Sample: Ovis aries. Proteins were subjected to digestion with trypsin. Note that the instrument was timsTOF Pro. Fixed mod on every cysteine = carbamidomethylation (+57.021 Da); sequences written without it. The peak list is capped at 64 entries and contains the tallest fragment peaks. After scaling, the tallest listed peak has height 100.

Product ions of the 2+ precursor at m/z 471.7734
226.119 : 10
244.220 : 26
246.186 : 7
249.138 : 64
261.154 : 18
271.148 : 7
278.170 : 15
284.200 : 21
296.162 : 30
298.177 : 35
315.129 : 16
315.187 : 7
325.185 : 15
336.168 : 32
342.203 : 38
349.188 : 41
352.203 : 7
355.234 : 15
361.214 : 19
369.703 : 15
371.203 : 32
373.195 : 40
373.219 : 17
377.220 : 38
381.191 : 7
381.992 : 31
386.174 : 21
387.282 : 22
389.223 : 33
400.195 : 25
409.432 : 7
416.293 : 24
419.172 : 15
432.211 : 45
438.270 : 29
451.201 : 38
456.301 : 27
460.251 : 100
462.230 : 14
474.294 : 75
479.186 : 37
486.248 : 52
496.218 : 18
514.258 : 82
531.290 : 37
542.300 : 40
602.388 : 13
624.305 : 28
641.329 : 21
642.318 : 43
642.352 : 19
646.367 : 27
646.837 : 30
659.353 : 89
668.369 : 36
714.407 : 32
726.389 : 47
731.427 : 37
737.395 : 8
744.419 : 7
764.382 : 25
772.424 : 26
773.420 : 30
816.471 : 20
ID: GLLQAAQNK, 0.99
PTMs: none
Mass error: +3.0 ppm
Bond coverage: 5 of 8
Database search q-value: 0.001
Order not shown by the fragments: G1-L2, A6-Q7, N8-K9
Marked peaks:
261.15,y2
284.20,b3
355.23,internal LLQ
371.20,y3-H2O
460.25,y4
514.26,y5-NH3
531.29,y5
642.32,y6-NH3
659.35,y6
772.42,y7